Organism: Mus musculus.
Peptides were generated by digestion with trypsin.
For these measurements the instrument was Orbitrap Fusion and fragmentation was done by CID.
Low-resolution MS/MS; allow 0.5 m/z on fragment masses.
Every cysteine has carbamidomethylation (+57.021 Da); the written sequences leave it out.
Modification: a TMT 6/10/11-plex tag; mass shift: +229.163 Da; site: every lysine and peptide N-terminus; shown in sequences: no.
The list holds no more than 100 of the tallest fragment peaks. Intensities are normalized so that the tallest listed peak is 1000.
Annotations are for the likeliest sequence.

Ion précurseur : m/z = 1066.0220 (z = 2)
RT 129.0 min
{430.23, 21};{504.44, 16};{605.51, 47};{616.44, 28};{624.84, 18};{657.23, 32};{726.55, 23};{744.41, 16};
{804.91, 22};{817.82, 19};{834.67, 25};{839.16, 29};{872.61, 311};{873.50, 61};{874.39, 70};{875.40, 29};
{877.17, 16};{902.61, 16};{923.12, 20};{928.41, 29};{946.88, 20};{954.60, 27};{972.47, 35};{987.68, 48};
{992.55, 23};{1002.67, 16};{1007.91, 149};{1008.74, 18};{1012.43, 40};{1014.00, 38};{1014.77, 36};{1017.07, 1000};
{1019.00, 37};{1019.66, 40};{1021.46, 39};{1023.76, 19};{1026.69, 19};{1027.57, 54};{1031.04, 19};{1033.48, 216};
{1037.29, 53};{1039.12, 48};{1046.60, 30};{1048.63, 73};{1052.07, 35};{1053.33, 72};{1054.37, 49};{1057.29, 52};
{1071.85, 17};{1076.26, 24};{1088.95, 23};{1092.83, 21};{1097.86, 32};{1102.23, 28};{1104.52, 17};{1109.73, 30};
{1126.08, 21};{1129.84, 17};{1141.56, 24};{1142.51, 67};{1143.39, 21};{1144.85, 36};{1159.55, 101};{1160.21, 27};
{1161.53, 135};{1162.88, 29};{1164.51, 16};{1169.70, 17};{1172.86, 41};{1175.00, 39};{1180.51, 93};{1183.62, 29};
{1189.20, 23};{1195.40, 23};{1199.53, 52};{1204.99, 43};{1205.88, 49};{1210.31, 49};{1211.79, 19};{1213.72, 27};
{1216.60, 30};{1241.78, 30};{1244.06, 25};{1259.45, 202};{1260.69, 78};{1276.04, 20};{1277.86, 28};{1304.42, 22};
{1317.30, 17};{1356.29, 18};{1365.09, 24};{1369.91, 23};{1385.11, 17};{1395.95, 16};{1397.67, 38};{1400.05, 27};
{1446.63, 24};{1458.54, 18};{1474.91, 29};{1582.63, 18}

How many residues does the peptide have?
Peptide length = 16 residues.

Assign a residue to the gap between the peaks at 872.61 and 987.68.
Gap: 115.07 | Match: aspartate (D) | Residue mass: 115.03

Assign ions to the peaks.
430.23 (b2-H3PO4), 504.44 (y3), 605.51 (y4), 657.23 (b3), 872.61 (y7), 873.50 (y7 13C), 874.39 (b6-H3PO4), 875.40 (b6-H3PO4 13C), 972.47 (b6), 987.68 (y8), 1017.07 (precursor-H3PO4^2+), 1046.60 (b8-H3PO4), 1159.55 (y10), 1161.53 (b9-H3PO4), 1259.45 (b9), 1369.91 (y12-H2O), 1474.91 (y13)

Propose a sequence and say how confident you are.
MS[Phospho]ESLDTADPAVTGAK
Probability: 0.95
Not ruled out: MSES[Phospho]LDTADPAVTGAK (0.05)